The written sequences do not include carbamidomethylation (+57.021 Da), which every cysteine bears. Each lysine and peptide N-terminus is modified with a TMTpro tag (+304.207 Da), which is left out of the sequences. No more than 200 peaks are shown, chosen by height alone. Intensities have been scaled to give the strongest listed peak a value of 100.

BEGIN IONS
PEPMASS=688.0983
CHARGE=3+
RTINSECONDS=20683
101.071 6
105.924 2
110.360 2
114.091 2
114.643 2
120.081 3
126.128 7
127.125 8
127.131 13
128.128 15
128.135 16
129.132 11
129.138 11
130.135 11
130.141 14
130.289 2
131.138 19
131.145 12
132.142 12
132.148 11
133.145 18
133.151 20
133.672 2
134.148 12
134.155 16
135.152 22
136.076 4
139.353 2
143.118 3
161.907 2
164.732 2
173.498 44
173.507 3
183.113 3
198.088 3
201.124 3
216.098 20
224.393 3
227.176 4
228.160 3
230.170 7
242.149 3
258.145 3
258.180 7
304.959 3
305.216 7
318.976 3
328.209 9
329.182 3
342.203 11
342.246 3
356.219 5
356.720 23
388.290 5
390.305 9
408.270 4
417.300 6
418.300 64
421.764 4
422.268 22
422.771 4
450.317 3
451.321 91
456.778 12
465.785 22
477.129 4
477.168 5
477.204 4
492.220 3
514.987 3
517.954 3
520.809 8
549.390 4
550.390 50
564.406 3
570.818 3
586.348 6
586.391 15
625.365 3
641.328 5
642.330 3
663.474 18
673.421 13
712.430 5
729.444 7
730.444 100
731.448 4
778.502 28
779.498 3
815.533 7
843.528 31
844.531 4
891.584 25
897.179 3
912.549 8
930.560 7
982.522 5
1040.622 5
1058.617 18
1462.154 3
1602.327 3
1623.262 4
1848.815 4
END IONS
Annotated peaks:
- 451.32: y1 +K
- 550.39: y2 +V
- 663.47: y3 +L
- 778.50: y4 +D
- 891.58: y5 +L
- 418.30: b1 +I
- 586.39: b3 +PA
- 673.42: b4 +S
- 730.44: b5 +G
- 843.53: b6 +I
- 930.56: b7 +S
- 1058.62: b8 +Q
- 712.43: b5-H2O
- 912.55: b7-H2O
- 390.31: a1
- 815.53: a6
- 183.11: internal-IS-H2O
- 198.09: internal-SQ-H2O
- 201.12: internal-IS
- 216.10: internal-SQ
- 227.18: internal-IL
- 242.15: internal-QI
- 258.15: internal-SGI
- 329.18: internal-ISQ
- 342.20: internal-ILD
- 101.07: immonium Q
- 305.22: intact tag
- 126.13: tag reporter
- 127.13: tag reporter
- 127.13: tag reporter
- 128.13: tag reporter
- 128.14: tag reporter
- 129.13: tag reporter
- 129.14: tag reporter
- 130.14: tag reporter
- 130.14: tag reporter
- 131.14: tag reporter
- 131.15: tag reporter
- 132.14: tag reporter
- 132.15: tag reporter
- 133.15: tag reporter
- 133.15: tag reporter
- 134.15: tag reporter
- 134.16: tag reporter
- 135.15: tag reporter
- 731.45: b5+i
- 779.50: y4+i
- 844.53: b6+i
Leading candidate: IPASGISQILDLVK, almost certain
Mods: only the fixed ones; Elemental formula: C82[13C]14H166N18[15N]4O26; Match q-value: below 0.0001; Protein match: DNA primase large subunit (Prim2, P33610); Protein positions: 403-416; Taxon: Mus musculus; Observed mass: 2061.273 Da

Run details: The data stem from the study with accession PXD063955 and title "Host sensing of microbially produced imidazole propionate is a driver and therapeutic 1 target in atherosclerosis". The sample was sourced from Mus musculus. Digestion was done with trypsin. Peptides were fragmented with HCD and the spectra were recorded on Orbitrap Fusion.